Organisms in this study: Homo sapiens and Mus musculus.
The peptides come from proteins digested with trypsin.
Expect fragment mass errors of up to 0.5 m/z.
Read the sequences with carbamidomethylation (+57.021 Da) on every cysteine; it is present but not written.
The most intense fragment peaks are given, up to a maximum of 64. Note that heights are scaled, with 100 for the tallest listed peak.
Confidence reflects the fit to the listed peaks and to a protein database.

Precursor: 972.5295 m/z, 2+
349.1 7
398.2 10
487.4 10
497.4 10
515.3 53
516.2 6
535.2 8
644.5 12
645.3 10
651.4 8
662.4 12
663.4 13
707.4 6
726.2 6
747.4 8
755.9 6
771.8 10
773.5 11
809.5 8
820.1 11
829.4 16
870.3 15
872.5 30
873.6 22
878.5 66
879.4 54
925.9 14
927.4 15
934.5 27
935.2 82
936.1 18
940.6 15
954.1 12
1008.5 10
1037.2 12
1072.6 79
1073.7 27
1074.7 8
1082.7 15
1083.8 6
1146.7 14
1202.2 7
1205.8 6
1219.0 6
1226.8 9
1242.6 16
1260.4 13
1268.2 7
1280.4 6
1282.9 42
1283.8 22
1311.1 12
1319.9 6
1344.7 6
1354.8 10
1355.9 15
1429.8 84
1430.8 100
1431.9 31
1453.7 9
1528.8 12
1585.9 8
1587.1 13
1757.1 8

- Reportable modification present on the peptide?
  Yes. To report: oxidation on M12.

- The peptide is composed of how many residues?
  18 residues.

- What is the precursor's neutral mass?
  1943.044 Da [(m/z − 1.00728) × 2].

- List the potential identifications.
    NSTIVFPLPIDM(ox)LQGIIG - secure, 99%

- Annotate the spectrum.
  487.4 is y5, 747.4 is y7, 1072.6 is y10, 1282.9 is y12, 1429.8 is y13, 1528.8 is y14, 515.3 is b5, 662.4 is b6, 872.5 is b8, 1082.7 is b10, 1344.7 is b12, 1585.9 is b14, 398.2 is b4-H2O, 497.4 is b5-H2O, 644.5 is b6-H2O, 516.2 is b5 13C, 1073.7 is y10 13C, 1083.8 is b10 13C, 1283.8 is y12 13C